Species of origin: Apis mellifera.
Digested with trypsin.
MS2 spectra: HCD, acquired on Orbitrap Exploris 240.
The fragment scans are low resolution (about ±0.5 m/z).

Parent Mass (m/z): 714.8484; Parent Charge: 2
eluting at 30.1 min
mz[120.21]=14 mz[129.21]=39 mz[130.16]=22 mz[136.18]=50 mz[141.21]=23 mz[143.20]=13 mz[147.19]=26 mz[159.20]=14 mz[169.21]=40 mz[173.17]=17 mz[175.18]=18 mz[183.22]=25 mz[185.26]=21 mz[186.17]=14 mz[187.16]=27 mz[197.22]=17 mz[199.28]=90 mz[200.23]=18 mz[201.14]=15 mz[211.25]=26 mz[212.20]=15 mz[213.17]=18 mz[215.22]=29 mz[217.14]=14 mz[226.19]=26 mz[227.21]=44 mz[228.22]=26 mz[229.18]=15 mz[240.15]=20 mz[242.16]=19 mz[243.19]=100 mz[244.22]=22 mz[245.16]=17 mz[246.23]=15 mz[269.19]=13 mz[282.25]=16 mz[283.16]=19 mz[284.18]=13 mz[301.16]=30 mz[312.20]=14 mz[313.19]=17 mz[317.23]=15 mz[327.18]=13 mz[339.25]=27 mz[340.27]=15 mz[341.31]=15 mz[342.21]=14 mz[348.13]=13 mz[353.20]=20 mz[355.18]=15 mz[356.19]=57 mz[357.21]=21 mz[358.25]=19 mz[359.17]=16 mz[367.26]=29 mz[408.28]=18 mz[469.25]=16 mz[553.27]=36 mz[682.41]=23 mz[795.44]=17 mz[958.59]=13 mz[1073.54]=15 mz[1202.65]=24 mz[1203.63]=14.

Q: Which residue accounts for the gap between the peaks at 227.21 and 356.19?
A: That is a gap of 128.98, so it matches glutamate (E) (residue mass 129.04).

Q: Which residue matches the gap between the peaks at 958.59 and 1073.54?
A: They sit 114.95 apart, and that matches aspartate (D) (residue mass 115.03).

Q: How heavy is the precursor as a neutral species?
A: In daltons, 1427.682, from (m/z − 1.00728) × 2.

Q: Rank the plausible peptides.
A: ILEDYLEGEGYK [99%]

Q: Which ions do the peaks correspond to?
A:
- y1, 147.19
- y3, 367.26
- y5, 553.27
- y6, 682.41
- y7, 795.44
- y8, 958.59
- y9, 1073.54
- y10, 1202.65
- b2, 227.21
- b3, 356.19
- y1-H2O, 129.21
- a2, 199.28
- Y immonium, 136.18
- y10 iso1, 1203.63

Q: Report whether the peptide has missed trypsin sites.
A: None.

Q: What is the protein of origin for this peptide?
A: Chromodomain-helicase-DNA-binding protein Mi-2 homolog isoform X1 (552031, A0A7M7IIL5), residues 1076 to 1087 (not unique: other genes encoding it, 1).

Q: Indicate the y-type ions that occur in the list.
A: y1, y3, y5, y6, y7, y8, y9 and y10.